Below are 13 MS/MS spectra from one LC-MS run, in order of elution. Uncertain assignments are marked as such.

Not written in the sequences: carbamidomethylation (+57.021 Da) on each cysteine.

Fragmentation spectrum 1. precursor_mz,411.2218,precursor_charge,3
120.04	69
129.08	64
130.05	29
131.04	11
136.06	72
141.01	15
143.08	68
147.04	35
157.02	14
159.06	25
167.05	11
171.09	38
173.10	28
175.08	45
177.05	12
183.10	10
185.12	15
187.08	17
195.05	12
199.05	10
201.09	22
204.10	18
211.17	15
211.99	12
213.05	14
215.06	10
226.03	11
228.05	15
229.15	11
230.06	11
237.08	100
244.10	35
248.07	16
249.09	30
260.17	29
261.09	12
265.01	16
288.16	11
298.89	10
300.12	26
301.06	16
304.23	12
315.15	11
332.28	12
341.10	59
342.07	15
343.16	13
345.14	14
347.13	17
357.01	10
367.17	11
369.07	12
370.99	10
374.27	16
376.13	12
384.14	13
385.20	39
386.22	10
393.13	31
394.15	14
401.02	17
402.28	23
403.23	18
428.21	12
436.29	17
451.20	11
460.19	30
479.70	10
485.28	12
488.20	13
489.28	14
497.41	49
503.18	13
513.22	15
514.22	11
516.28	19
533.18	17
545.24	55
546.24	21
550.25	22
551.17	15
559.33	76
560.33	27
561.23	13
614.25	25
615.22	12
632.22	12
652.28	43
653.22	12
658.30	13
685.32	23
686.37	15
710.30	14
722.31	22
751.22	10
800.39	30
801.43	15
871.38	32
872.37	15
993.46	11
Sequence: LSCADATKPLR
Confidence: firm, 99%
Lower-ranked matches: nothing close
Modifications: only the fixed ones
Formula: C51H90N16O17S
Error: +3.7 ppm
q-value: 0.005
Assignments: 173.10 [a2], 175.08 [y1], 183.10 [b2-H2O], 201.09 [b2], 288.16 [y2], 385.20 [y3], 386.22 [y3+i], 401.02 [y7^2], 436.29 [y8^2], 513.22 [y4], 516.28 [y9^2], 614.25 [y5], 615.22 [y5+i], 685.32 [y6], 800.39 [y7], 801.43 [y7+i], 871.38 [y8], 872.37 [y8+i]

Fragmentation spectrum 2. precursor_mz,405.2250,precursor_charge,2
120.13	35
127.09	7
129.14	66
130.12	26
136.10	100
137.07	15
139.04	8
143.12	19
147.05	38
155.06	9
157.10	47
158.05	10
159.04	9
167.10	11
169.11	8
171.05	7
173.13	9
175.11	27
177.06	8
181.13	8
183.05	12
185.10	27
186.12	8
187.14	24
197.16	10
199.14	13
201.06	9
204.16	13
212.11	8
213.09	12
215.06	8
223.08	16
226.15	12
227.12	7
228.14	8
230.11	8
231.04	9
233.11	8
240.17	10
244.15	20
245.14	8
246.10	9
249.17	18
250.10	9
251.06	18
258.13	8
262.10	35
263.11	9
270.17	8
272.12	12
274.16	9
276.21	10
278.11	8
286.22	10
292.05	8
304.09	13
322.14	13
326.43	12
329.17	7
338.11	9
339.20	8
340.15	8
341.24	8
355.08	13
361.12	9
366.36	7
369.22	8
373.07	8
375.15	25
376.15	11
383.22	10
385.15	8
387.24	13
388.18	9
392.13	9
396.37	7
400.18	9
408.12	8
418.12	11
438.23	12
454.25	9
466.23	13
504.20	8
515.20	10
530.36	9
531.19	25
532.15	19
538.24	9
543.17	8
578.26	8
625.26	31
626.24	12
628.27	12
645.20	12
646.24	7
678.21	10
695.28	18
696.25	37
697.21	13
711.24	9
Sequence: LASYLDK
Confidence: good, 95%
Lower-ranked matches: nothing close
Modifications: none
Formula: C37H60N8O12
Error: +2.9 ppm
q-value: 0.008
Assignments: 129.14 [y1-H2O], 136.10 [imm. Y], 147.05 [y1], 157.10 [a2], 167.10 [b2-H2O], 185.10 [b2], 244.15 [a3], 262.10 [y2], 272.12 [b3], 375.15 [y3], 538.24 [y4], 625.26 [y5], 626.24 [y5+i], 696.25 [y6], 697.21 [y6+i]

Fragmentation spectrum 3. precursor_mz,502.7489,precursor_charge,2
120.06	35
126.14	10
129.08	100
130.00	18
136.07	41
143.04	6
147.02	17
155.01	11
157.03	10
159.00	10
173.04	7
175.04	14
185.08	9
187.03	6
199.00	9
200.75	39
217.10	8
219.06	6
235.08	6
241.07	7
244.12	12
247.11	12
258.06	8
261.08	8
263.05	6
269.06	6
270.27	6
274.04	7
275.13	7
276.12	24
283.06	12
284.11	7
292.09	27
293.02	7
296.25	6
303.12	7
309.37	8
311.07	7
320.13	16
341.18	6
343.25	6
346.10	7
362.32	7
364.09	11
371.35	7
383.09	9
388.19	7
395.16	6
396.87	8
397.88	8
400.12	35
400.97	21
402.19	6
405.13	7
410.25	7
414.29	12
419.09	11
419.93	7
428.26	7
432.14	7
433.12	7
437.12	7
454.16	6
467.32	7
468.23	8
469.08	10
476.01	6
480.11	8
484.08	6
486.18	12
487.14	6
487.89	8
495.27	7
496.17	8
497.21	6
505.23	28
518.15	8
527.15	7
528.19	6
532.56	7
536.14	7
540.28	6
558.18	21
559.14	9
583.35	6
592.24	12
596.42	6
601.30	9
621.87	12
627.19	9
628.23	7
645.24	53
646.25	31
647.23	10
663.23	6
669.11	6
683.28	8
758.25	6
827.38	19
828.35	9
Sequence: unassigned

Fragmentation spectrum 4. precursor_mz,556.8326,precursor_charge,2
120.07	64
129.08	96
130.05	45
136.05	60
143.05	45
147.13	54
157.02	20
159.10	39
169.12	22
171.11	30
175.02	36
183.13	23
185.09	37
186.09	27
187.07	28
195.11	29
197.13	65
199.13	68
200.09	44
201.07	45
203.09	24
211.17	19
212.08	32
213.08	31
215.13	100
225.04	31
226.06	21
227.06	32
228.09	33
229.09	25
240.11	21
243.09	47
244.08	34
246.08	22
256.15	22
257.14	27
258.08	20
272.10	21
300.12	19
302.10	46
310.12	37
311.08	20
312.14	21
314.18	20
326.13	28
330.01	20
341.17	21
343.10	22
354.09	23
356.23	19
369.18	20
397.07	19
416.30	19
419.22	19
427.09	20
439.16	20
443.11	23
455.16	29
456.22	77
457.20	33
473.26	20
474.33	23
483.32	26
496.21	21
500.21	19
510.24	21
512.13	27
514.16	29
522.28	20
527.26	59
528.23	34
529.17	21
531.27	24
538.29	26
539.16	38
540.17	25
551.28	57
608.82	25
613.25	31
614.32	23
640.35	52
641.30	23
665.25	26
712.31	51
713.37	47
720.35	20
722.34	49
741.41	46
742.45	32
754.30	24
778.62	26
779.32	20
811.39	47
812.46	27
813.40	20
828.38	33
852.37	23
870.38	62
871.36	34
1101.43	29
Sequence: EIETLAPLVK
Confidence: firm, 99%
Lower-ranked matches: nothing close
Modifications: none
Formula: C51H89N11O16
Error: +1.6 ppm
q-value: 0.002
Assignments: 147.13 [y1], 215.13 [a2], 225.04 [b2-H2O], 228.09 [y2-H2O], 243.09 [b2], 246.08 [y2], 341.17 [y3-H2O], 354.09 [b3-H2O], 439.16 [y4-NH3], 455.16 [b4-H2O], 456.22 [y4], 473.26 [b4], 510.24 [y5-NH3], 527.26 [y5], 640.35 [y6], 641.30 [y6+i], 741.41 [y7], 754.30 [b7], 870.38 [y8], 871.36 [y8+i]

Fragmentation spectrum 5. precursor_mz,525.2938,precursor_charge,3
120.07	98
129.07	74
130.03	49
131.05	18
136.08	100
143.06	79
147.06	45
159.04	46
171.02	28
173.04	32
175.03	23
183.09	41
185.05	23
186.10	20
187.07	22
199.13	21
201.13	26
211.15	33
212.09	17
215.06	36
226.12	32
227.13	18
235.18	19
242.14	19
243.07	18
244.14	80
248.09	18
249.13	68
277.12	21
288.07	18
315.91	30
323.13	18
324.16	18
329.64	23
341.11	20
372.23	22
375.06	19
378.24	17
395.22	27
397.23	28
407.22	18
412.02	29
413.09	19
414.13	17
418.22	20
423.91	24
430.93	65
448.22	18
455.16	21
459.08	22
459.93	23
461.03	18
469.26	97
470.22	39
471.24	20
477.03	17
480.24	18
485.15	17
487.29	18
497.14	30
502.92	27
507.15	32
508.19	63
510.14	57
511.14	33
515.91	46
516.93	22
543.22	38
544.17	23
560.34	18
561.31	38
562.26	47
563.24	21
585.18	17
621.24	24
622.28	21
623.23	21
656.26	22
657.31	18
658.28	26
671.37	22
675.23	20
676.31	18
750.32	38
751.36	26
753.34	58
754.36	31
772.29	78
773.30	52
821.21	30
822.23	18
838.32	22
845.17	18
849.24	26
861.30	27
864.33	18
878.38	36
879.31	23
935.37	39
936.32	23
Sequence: LKGDFPYPIIADPK
Confidence: firm, 99%
Lower-ranked matches: nothing close
Modifications: none
Formula: C76H116N16O20
Error: +2.8 ppm
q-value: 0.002
Assignments: 120.07 [imm. F], 129.07 [y1-H2O], 136.08 [imm. Y], 147.06 [y1], 226.12 [y2-H2O], 242.14 [b2], 244.14 [y2], 329.64 [b6^2], 341.11 [y3-H2O], 459.93 [b8^2], 507.15 [y9^2], 543.22 [y5], 561.31 [b5], 656.26 [y6], 658.28 [b6], 753.34 [y7], 754.36 [y7+i]

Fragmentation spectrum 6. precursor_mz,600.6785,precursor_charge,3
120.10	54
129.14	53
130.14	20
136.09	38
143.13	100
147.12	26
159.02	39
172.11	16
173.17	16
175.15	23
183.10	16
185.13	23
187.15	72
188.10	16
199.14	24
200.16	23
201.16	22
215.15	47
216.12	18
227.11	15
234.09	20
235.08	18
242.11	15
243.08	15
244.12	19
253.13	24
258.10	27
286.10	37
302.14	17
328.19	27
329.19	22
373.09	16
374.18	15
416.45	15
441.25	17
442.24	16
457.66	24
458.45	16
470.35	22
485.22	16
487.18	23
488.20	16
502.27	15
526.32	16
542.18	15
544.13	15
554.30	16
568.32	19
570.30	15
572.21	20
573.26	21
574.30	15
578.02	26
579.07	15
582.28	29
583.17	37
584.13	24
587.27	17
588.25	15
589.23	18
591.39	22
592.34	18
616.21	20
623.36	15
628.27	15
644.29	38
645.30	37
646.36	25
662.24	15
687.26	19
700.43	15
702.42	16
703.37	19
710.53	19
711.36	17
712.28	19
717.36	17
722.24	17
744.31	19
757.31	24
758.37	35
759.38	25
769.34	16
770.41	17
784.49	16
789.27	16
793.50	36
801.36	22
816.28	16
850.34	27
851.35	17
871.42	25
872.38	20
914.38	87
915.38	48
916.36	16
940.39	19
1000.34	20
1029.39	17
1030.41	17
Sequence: unassigned

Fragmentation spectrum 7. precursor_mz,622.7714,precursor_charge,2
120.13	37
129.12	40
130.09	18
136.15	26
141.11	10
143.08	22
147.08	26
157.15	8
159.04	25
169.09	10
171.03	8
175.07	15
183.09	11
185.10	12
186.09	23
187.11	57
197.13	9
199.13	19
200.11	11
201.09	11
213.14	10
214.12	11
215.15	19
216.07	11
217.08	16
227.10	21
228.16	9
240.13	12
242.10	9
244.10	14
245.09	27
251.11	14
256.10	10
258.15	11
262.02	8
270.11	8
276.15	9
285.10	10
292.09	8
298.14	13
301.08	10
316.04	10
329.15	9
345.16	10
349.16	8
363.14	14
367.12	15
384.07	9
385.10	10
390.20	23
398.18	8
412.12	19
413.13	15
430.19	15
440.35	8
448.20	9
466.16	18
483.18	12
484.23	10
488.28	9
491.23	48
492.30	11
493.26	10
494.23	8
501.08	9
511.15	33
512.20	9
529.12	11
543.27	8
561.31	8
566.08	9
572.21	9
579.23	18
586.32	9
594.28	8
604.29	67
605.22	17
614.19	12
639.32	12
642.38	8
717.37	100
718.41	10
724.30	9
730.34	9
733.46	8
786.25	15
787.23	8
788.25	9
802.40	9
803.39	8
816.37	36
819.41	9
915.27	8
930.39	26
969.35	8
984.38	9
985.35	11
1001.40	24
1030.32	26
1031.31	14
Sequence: DVDEFFESEK
Confidence: good, 90%
Lower-ranked matches: nothing close
Modifications: none
Formula: C55H77N11O22
Error: +3.0 ppm
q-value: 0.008
Assignments: 120.13 [imm. F], 129.12 [y1-H2O], 147.08 [y1], 187.11 [a2], 197.13 [b2-H2O], 215.15 [b2], 276.15 [y2], 363.14 [y3], 639.32 [y5], 786.25 [y6], 787.23 [y6+i], 915.27 [y7], 969.35 [b8], 1030.32 [y8], 1031.31 [y8+i]

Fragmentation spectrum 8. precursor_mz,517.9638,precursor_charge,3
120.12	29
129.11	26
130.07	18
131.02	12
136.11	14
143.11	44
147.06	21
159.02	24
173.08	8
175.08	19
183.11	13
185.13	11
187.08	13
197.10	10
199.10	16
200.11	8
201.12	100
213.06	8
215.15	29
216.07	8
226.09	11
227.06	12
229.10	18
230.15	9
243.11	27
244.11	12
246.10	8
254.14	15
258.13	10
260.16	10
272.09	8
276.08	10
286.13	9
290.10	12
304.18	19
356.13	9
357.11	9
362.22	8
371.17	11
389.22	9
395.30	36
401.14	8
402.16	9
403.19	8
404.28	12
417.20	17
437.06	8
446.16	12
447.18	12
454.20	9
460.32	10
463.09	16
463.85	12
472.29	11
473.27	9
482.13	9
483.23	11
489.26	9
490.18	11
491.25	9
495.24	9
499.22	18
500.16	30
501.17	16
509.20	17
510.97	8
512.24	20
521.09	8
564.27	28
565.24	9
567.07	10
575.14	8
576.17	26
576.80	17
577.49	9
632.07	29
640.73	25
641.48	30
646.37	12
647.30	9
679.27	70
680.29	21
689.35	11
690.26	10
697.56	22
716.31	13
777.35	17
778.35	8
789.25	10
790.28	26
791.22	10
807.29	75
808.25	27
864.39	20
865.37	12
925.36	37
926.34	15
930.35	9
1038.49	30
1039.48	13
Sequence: unidentified

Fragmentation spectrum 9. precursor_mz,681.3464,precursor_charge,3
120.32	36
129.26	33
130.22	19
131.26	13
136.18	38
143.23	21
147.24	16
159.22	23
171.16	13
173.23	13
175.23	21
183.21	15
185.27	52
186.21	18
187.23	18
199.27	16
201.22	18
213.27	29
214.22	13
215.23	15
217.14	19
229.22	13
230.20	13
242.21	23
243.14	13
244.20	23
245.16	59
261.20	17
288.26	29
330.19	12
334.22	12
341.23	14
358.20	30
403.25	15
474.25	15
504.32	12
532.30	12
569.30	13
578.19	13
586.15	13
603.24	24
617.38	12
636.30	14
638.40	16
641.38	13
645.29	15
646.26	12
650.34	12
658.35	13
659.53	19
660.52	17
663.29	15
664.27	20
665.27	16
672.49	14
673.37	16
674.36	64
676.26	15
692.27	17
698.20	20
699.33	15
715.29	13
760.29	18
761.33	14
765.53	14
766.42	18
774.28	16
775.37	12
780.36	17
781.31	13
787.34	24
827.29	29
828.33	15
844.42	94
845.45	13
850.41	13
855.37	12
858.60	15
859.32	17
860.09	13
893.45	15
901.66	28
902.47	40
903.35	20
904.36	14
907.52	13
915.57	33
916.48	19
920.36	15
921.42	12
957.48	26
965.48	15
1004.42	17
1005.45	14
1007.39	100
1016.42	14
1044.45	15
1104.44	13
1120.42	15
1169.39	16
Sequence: VILGEFDVDNIEGHEVTR
Confidence: good, 90%
Lower-ranked matches: nothing close
Modifications: none
Formula: C89H140N24O31
Error: +2.8 ppm
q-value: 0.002
Assignments: 120.32 [imm. F], 175.23 [y1], 185.27 [a2], 213.27 [b2], 358.20 [y3-NH3], 504.32 [y4], 641.38 [y5], 692.27 [y12^2 or b13-H2O^2], 698.20 [y6], 774.28 [b7], 827.29 [y7], 828.33 [y7+i], 915.57 [y16^2]

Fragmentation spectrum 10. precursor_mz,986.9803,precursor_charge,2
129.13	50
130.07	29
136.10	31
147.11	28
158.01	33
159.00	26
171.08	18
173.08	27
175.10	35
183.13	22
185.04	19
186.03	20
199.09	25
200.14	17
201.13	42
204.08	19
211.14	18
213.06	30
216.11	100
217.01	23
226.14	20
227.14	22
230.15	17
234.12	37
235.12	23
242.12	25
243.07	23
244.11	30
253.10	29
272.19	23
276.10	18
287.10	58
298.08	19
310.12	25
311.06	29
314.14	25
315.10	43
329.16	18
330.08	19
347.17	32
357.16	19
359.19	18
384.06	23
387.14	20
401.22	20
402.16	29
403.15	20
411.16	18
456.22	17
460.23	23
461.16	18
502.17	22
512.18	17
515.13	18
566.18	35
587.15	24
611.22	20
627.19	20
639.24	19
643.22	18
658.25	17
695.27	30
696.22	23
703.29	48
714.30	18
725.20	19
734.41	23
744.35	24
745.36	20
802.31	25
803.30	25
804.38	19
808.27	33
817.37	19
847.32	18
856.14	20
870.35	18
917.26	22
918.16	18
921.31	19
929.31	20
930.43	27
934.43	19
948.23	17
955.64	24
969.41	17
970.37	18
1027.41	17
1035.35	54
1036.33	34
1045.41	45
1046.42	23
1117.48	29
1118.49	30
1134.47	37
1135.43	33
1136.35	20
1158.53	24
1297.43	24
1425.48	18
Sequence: SIAEM[+15.9949]GAYVNLLEYNNR
Confidence: firm, 99%
Lower-ranked matches: nothing close
Modifications: oxidation on M5
Formula: C85H133N23O29S
Error: +5.1 ppm
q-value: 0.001
Assignments: 136.10 [imm. Y], 158.01 [y1-NH3], 173.08 [a2], 175.10 [y1], 183.13 [b2-H2O], 201.13 [b2], 244.11 [a3], 401.22 [b4], 403.15 [y3], 566.18 [y4], 587.15 [b6-H2O], 658.25 [b7-H2O], 695.27 [y5], 808.27 [y6], 921.31 [y7], 1035.35 [y8], 1036.33 [y8+i], 1117.48 [y9-NH3], 1134.47 [y9], 1135.43 [y9+i], 1297.43 [y10], 1425.48 [y12]

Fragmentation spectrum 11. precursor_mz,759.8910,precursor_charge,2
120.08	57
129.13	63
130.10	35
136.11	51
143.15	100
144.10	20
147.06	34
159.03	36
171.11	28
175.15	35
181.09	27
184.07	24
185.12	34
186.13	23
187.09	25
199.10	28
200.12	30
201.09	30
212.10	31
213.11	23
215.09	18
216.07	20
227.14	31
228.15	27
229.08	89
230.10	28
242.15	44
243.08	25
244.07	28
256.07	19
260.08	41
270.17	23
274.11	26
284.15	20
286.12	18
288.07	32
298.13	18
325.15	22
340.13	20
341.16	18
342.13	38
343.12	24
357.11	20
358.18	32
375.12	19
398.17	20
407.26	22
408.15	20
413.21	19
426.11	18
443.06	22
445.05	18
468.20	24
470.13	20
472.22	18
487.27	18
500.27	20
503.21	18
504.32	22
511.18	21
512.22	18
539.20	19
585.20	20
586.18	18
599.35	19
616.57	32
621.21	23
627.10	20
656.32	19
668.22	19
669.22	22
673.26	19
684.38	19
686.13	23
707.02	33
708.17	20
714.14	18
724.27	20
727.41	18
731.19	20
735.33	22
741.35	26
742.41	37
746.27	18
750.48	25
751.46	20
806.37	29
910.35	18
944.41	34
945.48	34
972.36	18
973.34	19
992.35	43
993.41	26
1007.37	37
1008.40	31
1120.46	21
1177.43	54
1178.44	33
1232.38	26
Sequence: NNLGGAWANDVFIK
Confidence: firm, 99%
Lower-ranked matches: nothing close
Modifications: none
Formula: C69H103N19O20
Error: +3.1 ppm
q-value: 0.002
Assignments: 120.08 [imm. F], 129.13 [y1-H2O], 147.06 [y1], 159.03 [imm. W], 201.09 [a2], 229.08 [b2], 242.15 [y2-H2O], 260.08 [y2], 325.15 [b3-NH3], 342.13 [b3], 407.26 [y3], 621.21 [y5], 735.33 [y6], 806.37 [y7], 992.35 [y8], 993.41 [y8+i], 1120.46 [y10], 1177.43 [y11], 1178.44 [y11+i]

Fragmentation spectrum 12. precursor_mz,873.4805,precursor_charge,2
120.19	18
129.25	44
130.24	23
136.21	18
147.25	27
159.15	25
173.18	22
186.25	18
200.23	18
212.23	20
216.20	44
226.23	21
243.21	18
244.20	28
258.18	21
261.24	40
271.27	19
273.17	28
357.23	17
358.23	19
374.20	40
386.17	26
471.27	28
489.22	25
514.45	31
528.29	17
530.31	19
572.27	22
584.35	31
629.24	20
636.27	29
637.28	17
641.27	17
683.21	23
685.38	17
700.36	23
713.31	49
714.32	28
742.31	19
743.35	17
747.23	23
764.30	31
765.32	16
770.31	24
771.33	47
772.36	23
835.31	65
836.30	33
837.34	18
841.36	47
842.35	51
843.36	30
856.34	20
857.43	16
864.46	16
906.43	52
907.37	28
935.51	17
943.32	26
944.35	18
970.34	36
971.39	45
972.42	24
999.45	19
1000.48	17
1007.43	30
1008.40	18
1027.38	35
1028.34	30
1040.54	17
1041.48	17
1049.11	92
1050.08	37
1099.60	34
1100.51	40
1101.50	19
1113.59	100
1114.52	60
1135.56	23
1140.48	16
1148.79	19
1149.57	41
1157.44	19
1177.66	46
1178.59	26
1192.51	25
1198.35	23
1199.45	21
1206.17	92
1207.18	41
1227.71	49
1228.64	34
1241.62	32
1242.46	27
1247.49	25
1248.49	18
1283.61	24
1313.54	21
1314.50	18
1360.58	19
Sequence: NTGILFENDLVQVGVK
Confidence: good, 90%
Lower-ranked matches: nothing close
Modifications: none
Formula: C78H128N20O25
Error: +6.0 ppm
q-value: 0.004
Assignments: 120.19 [imm. F], 147.25 [y1], 216.20 [b2], 273.17 [b3], 358.23 [a4], 386.17 [b4], 471.27 [a5], 530.31 [y5], 629.24 [y6 or b6-NH3], 742.31 [y7], 864.46 [precursor-H2O^2], 971.39 [y9], 972.42 [y9+i], 1100.51 [y10], 1101.50 [y10+i], 1247.49 [y11], 1248.49 [y11+i], 1360.58 [y12]

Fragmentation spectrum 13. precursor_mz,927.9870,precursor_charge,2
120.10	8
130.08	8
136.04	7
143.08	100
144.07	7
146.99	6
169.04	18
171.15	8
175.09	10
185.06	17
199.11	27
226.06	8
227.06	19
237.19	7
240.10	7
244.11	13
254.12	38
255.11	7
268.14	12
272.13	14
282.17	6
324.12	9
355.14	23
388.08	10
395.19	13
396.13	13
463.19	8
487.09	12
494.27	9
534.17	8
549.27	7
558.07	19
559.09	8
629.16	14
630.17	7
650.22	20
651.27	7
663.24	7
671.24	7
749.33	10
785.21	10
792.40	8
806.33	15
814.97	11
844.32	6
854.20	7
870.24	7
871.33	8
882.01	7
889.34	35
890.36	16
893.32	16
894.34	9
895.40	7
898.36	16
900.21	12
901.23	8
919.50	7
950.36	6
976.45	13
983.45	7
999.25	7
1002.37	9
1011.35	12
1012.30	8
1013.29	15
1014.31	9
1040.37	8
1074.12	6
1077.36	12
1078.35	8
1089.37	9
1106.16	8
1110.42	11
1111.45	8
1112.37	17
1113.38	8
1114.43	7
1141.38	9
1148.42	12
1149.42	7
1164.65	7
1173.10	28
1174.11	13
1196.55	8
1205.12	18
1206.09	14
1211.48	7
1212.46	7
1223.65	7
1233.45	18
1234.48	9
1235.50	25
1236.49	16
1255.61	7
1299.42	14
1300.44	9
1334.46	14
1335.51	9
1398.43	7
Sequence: [+42.0106]-ALPAVQGSSLPESICGVK
Confidence: firm, 99%
Lower-ranked matches: nothing close
Modifications: acetylation on the N-terminus
Formula: C80H135N21O27S
Error: +2.0 ppm
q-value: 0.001
Assignments: 130.08 [y1-NH3], 143.08 [y3-H2O^2], 146.99 [y1], 199.11 [a2], 227.06 [b2], 324.12 [b3], 395.19 [b4], 463.19 [y4], 494.27 [b5], 663.24 [y6], 749.33 [b8-NH3], 792.40 [y7], 814.97 [y16^2], 889.34 [y8], 890.36 [y8+i], 1002.37 [y9], 1089.37 [y10], 1233.45 [y12], 1234.48 [y12+i]

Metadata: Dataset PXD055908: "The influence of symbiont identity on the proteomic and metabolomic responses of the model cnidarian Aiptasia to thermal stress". The biological source of the sample is Exaiptasia diaphana. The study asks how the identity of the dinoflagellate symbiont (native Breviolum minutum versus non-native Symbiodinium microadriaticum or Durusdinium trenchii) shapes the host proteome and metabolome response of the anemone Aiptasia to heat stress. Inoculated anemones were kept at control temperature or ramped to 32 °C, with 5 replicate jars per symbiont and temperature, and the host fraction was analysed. Sample conditions: material: host tissue fraction (symbionts removed). Digested with trypsin. Instrument: Orbitrap Fusion Lumos, HCD. MS2 resolution: low (0.5 m/z tolerance).